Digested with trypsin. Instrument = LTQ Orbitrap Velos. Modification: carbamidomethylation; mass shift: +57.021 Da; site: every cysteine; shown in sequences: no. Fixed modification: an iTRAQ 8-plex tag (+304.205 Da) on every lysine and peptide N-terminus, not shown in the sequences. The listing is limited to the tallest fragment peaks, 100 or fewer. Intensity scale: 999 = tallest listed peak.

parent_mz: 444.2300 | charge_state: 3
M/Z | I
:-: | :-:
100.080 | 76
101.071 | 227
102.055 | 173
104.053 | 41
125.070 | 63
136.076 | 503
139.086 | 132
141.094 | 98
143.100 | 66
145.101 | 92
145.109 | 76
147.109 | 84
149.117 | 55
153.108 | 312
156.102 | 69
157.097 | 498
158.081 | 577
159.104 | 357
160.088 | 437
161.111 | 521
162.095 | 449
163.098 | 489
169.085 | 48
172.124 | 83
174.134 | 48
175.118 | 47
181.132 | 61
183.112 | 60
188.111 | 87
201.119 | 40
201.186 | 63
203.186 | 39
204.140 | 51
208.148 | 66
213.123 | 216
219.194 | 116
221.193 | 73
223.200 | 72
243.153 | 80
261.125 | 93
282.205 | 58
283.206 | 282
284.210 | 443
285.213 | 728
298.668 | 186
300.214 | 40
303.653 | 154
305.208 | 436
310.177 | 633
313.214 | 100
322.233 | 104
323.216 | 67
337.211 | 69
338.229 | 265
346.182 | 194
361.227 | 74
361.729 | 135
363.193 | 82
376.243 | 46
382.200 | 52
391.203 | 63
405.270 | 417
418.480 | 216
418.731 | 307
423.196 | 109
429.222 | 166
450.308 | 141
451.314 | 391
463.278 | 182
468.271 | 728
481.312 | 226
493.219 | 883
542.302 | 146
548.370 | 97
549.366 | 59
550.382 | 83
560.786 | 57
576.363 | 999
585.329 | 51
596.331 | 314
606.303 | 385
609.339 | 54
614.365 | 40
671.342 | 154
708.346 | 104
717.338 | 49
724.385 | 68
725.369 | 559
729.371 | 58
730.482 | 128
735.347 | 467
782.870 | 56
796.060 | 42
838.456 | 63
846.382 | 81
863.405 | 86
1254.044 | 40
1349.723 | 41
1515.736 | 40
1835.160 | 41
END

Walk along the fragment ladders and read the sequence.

The precursor sits at m/z 444.2300 with charge 3+, so the neutral mass is 1329.668 Da.

y-ion ladder, read starting at the C-terminus, from H2O plus a proton (19.018):
y1 175.118: +156.100 = R
y3 346.182: +171.064 = a gap (could be G + N, in either order)
y4 493.219: +147.037 = M(+15.99)
y5 606.303: +113.084 = L/I
y6 735.347: +129.044 = E
y7 863.405: +128.058 = Q
Step from the last y ion to MH+: 467.27 = Y with the terminal +304.21

b ions in order from the N-terminus, measured from a proton (1.007):
b1 468.271: +467.264 = Y with the terminal +304.21
b2 596.331: +128.060 = Q
b3 725.369: +129.038 = E
b4 838.456: +113.087 = L/I

Putting the steps together: YQELM[Oxidation][171.064 Da]R. This is not a full sequence. Each L may be isoleucine.

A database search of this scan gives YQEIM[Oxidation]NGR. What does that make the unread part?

NG weighs 171.064, for the gap of 171.064.
Its calculated mass is 1329.665 Da, and the precursor gives 1329.668.

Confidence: secure, 99%
What each peak is: 101.071 imm(Q) | 102.055 imm(E) | 104.053 imm(M) | 136.076 imm(Y) | 175.118 y1 | 303.653 y5++ | 346.182 y3 | 423.196 y7-H2O++ | 468.271 b1 | 493.219 y4 | 542.302 y5-CH4SO | 596.331 b2 | 606.303 y5 | 671.342 y6-CH4SO | 708.346 b3-NH3 | 717.338 y6-H2O | 725.369 b3 | 735.347 y6 | 838.456 b4 | 846.382 y7-NH3 | 863.405 y7